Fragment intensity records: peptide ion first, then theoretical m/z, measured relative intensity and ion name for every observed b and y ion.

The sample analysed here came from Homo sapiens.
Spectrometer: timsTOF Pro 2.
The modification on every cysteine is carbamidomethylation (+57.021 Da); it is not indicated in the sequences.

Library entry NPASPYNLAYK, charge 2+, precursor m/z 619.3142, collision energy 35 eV
pk 212.103 6 (b2)
pk 283.140 14 (b3)
pk 310.176 22 (y2)
pk 370.172 31 (b4)
pk 381.213 40 (y3)
pk 467.225 25 (b5)
pk 494.297 19 (y4)
pk 608.340 15 (y5)
pk 630.288 15 (b6)
pk 744.331 20 (b7)
pk 771.404 49 (y6)
pk 868.456 100 (y7)
pk 955.488 34 (y8)
pk 1026.526 13 (y9)
pk 1123.578 11 (y10)

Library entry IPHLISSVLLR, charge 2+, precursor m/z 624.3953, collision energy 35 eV
pk 348.203 72 (b3)
pk 461.287 94 (b4)
pk 674.420 65 (y6)
pk 787.504 100 (y7)
pk 900.588 97 (y8)
pk 1037.647 60 (y9)
pk 1134.699 17 (y10)

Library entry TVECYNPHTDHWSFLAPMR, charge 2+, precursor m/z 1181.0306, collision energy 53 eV
pk 403.212 96 (y3)
pk 587.333 56 (y5)
pk 767.303 20 (b6)
pk 821.434 31 (y7)
pk 1102.462 100 (b9)
pk 1144.572 29 (y9)
pk 1217.489 38 (b10)

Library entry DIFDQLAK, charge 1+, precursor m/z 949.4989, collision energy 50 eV
pk 459.293 38 (y4)
pk 491.214 100 (b4)
pk 574.320 77 (y5)
pk 732.356 66 (b6)
pk 834.472 88 (y7)

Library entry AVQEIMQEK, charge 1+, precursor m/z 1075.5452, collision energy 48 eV
pk 428.214 100 (b4)
pk 535.254 54 (y4)
pk 541.298 57 (b5)
pk 905.440 59 (y7)
pk 929.440 43 (b8)

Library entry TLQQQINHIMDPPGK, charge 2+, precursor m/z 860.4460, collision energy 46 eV
pk 398.240 58 (y4)
pk 513.267 31 (y5)
pk 599.315 100 (b5)
pk 894.450 12 (y8)
pk 963.501 32 (b8)
pk 1008.493 13 (y9)

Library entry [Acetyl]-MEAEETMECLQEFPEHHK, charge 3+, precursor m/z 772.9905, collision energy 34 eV
pk 303.101 69 (b2)
pk 374.138 57 (b3)
pk 647.326 59 (y5)
pk 662.809 69 (y10(2+))
pk 792.850 100 (y12(2+))
pk 794.394 65 (y6)
pk 843.374 56 (y13(2+))
pk 907.895 83 (y14(2+))
pk 923.437 32 (y7)
pk 972.417 30 (y15(2+))
pk 1007.935 67 (y16(2+))
pk 1051.496 12 (y8)
pk 1072.457 49 (y17(2+))
pk 1164.580 43 (y9)

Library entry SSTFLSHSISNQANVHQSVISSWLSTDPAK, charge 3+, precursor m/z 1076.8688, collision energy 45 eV
pk 315.203 69 (y3)
pk 430.230 43 (y4)
pk 623.304 40 (b6)
pk 645.310 100 (b12(2+))
pk 828.423 98 (y15(2+))
pk 847.394 40 (b8)
pk 855.913 81 (b16(2+))
pk 960.479 46 (b9)
pk 963.459 59 (b18(2+))
pk 1012.993 28 (b19(2+))
pk 1034.526 68 (y19(2+))
pk 1204.621 39 (y11)
pk 1303.651 57 (y24(2+))
pk 1303.689 42 (y12)

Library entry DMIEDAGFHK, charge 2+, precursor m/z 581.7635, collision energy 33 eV
pk 247.075 28 (b2)
pk 284.172 50 (y2)
pk 431.240 45 (y3)
pk 488.262 45 (y4)
pk 559.299 33 (y5)
pk 674.326 100 (y6)
pk 675.265 24 (b6)
pk 803.368 67 (y7)
pk 916.452 35 (y8)

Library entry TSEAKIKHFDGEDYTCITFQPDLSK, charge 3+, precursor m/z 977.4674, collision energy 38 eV
pk 559.309 100 (y5)
pk 604.803 48 (y10(2+))
pk 687.367 27 (y6)
pk 729.847 76 (b13(2+))
pk 834.436 41 (y7)
pk 935.483 47 (y8)
pk 941.917 46 (b16(2+))
pk 944.917 96 (y16(2+))
pk 1048.567 21 (y9)
pk 1048.983 41 (b18(2+))
pk 1186.547 42 (b20(2+))
pk 1208.598 25 (y10)
pk 1309.646 57 (y11)

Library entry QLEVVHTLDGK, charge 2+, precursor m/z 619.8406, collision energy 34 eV
pk 319.161 61 (y3)
pk 371.193 72 (b3)
pk 432.245 43 (y4)
pk 470.261 46 (b4)
pk 533.293 100 (y5)
pk 670.352 34 (y6)
pk 769.420 100 (y7)
pk 868.489 49 (y8)
pk 997.531 44 (y9)
pk 1035.547 51 (b9)
pk 1092.568 31 (b10)
pk 1110.615 43 (y10)

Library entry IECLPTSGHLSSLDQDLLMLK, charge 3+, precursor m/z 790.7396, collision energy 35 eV
pk 243.134 88 (b2)
pk 391.237 67 (y3)
pk 403.165 62 (b3)
pk 516.249 38 (b4)
pk 544.805 36 (y9(2+))
pk 617.405 26 (y5)
pk 756.908 35 (y13(2+))
pk 785.419 71 (y14(2+))
pk 801.381 26 (b7)
pk 828.935 46 (y15(2+))
pk 860.491 28 (y7)
pk 927.985 100 (y17(2+))
pk 975.518 35 (y8)
pk 984.527 85 (y18(2+))
pk 995.461 33 (b9)
pk 1064.542 40 (y19(2+))
pk 1088.602 33 (y9)
pk 1129.064 63 (y20(2+))
pk 1175.634 68 (y10)
pk 1262.666 21 (y11)
pk 1375.750 28 (y12)